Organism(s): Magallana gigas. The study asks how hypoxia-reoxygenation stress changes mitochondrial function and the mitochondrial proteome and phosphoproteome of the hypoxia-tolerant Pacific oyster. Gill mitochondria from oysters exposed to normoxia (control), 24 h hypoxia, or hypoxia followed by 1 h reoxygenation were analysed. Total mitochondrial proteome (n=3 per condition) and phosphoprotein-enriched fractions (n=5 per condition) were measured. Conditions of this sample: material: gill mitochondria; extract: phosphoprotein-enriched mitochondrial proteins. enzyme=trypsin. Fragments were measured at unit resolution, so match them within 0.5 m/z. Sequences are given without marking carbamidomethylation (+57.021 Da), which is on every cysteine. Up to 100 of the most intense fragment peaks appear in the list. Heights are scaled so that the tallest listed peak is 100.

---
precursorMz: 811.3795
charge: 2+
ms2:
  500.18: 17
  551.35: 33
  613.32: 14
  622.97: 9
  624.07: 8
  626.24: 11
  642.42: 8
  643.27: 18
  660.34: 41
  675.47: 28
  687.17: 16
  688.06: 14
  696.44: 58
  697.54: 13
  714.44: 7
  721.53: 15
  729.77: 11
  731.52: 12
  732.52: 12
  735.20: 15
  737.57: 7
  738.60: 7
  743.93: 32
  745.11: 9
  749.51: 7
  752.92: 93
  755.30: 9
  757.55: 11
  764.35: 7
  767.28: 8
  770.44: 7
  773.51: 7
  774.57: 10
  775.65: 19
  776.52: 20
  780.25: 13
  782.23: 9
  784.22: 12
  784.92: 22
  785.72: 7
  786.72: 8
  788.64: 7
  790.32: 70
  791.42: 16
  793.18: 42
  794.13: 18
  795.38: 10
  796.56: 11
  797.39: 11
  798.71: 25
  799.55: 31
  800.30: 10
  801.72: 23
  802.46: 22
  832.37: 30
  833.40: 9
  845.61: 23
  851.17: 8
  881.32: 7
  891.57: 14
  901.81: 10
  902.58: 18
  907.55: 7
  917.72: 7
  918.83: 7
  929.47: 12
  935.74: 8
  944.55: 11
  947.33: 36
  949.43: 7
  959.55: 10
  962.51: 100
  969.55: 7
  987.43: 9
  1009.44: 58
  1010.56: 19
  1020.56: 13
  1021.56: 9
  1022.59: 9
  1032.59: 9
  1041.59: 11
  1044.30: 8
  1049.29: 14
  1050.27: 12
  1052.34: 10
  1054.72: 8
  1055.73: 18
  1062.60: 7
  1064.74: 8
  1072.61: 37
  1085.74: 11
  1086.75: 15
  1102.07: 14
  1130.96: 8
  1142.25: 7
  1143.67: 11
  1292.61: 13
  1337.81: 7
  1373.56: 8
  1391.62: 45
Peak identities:
m/z 962.51: y9
m/z 790.32: y7
m/z 1391.62: b13
m/z 660.34: b6
m/z 947.33: b9
m/z 832.37: b8
m/z 675.47: y6
m/z 802.46: precursor-H2O++
m/z 643.27: b6-NH3
m/z 791.42: y7 13C
m/z 891.57: y8
m/z 1292.61: b12
m/z 944.55: y9-H2O
m/z 833.40: b8 13C
m/z 1373.56: b13-H2O
m/z 1044.30: b10
Rank 1: DNNCGVATDPTFVIV
Confidence: 99%
Close rivals: none
Modifications: only the fixed ones; Chemical formula: C69H108N18O25S; Precursor mass error: -0.6 ppm; Bonds covered: 7 of 14; Order not shown by the fragments: D1-V6, T11-F12, I14-V15